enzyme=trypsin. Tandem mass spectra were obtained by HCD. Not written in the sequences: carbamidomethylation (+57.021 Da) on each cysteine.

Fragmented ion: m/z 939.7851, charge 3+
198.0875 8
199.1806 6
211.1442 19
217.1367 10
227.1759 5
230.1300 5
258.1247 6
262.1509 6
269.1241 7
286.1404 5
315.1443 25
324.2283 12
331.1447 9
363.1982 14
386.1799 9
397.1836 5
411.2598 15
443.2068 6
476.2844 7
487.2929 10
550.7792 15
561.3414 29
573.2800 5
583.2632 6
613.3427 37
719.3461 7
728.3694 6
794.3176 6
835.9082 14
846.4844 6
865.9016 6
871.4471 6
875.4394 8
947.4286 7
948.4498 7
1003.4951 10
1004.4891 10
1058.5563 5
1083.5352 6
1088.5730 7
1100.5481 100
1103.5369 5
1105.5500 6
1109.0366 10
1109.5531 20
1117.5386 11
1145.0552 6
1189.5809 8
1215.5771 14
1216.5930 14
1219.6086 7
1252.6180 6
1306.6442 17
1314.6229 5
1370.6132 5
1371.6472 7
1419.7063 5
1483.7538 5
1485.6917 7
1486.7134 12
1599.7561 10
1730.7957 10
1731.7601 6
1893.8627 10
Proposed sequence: GAWAGSAPLIYMNGGGVDPGAFDHITSR, 99%
Chemical formula: C125H185N35O38S
Monoisotopic mass: 2816.3340 Da
Precursor mass error: -0.2 ppm
Cleavages seen: 18 of 27
Peak assignments:
* 199.18 = int LI-28
* 211.14 = int PL
* 227.18 = int LI
* 230.13 = y4-17^2+
* 258.12 = int AW
* 262.15 = y2
* 315.14 = b3
* 324.23 = int PLI
* 363.20 = y3
* 386.18 = b4
* 443.21 = b5
* 476.28 = y4
* 487.29 = int PLIY
* 550.78 = y10^2+
* 583.26 = b7-18
* 613.34 = y5
* 728.37 = y6
* 865.90 = y17^2+
* 875.44 = y7
* 947.43 = y18^2+
* 1003.50 = y9
* 1083.54 = y10-17
* 1100.55 = y10
* 1109.04 = y21^2+
* 1215.58 = y11
* 1216.59 = y24^2+
* 1371.65 = y13
* 1485.69 = y15
* 1599.76 = y16
* 1730.80 = y17
* 1893.86 = y18